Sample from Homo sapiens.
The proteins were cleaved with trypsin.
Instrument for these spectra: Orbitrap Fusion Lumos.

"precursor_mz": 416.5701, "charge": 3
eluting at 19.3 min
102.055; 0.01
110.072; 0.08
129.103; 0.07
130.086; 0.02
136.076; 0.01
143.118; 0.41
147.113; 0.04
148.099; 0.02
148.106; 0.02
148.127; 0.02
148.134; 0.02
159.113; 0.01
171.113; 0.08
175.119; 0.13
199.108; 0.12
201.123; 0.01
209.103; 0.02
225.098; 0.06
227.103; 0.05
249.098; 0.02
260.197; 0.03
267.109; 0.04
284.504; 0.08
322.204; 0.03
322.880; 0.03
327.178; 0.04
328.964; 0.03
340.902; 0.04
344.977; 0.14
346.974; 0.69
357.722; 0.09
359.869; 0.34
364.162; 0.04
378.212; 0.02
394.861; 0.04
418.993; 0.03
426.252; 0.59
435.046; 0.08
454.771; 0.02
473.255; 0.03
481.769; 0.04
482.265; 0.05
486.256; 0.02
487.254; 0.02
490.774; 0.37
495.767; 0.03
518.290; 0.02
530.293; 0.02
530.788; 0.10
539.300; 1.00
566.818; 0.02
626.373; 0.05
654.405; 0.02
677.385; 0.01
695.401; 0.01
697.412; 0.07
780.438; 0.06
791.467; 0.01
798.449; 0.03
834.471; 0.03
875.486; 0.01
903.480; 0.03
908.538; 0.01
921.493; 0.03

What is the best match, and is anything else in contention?
AVPEHAARLQR
Assignment confidence: 99%

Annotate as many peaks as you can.
  175.119 y1
  322.204 y5 2+
  357.722 y6 2+
  426.252 y7 2+
  490.774 y8 2+
  539.300 y9 2+
  359.869 y9 3+
  171.113 b2
  626.373 y5-NH3
  697.412 y6-NH3
  834.471 y7-NH3
  481.769 y8-H2O 2+
  482.265 y8-NH3 2+
  530.293 y9-H2O 2+
  530.788 y9-NH3 2+
  143.118 a2
  199.108 internal-PE-CO
  209.103 internal-HA
  227.103 internal-PE
  249.098 internal-EH-H2O
  267.109 internal-EH
  364.162 internal-PEH
  102.055 immonium E
  110.072 immonium H